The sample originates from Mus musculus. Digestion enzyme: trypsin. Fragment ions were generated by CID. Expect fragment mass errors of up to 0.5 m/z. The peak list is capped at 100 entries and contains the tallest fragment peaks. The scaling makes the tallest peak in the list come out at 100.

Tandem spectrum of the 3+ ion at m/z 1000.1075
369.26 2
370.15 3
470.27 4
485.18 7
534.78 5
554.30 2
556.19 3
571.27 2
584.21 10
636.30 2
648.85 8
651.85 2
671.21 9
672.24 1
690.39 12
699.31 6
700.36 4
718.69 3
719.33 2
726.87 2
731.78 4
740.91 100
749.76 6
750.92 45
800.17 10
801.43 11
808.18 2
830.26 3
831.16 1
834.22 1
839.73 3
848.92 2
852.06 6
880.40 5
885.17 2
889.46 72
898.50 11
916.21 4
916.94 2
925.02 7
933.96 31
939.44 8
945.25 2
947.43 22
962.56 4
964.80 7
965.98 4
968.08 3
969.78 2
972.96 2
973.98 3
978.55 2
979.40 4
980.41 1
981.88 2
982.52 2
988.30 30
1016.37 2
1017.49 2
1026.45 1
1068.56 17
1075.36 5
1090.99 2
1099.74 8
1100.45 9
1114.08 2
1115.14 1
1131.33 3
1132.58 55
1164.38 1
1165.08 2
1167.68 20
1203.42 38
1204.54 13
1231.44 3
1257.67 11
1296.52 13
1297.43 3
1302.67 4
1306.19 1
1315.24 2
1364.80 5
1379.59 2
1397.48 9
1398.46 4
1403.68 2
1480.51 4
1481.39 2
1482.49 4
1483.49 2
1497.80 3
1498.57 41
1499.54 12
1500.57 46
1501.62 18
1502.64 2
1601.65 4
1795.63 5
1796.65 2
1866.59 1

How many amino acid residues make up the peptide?
25 residues long.

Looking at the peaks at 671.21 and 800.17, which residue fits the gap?
The gap amounts to 128.96; the matching residue is glutamate (E) at residue mass 129.04.

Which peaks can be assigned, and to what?
370.15 -> y3; 485.18 -> y4; 556.19 -> y5; 671.21 -> y6; 800.17 -> y7; 947.43 -> y8; 1075.36 -> y9; 1132.58 -> y10; 1203.42 -> y11; 1302.67 -> y12; 1500.57 -> y14; 750.92 -> y14^2; 1601.65 -> y15; 801.43 -> y15^2; 852.06 -> y16^2; 916.21 -> y17^2; 808.18 -> b5; 939.44 -> b6; 1068.56 -> b7; 1167.68 -> b8; 584.21 -> b8^2; 1296.52 -> b9; 648.85 -> b9^2; 1397.48 -> b10; 1498.57 -> b11; 848.92 -> b13^2; 1795.63 -> b14; 898.50 -> b14^2; 933.96 -> b15^2; 962.56 -> b16^2; 1100.45 -> b18^2; 1257.67 -> b21^2; 1315.24 -> b22^2; 1364.80 -> b23^2; 1480.51 -> b11-18; 889.46 -> b14-18^2; 925.02 -> b15-18^2; 672.24 -> y6 13C; 1204.54 -> y11 13C; 1297.43 -> b9 13C; 1398.46 -> b10 13C; 1481.39 -> b11-18 13C; 1499.54 -> b11 13C; 1501.62 -> y14 13C; 1796.65 -> b14 13C

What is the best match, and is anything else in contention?
(+229.16)-NYEDGMEVETTPTVAGQFEDADVDH
Probability correct: 99%

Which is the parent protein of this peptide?
Methylosome subunit pICln (Clns1a, Q61189), residues 212 to 236.

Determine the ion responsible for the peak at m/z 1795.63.
m/z 1795.63 is b14: the first 14 residues (NYEDGMEVETTPTV), charge 1+.

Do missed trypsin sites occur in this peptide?
None present.

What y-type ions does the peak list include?
y3, y4, y5, y6, y7, y8, y9, y10, y11, y12, y14, y15, y16 and y17.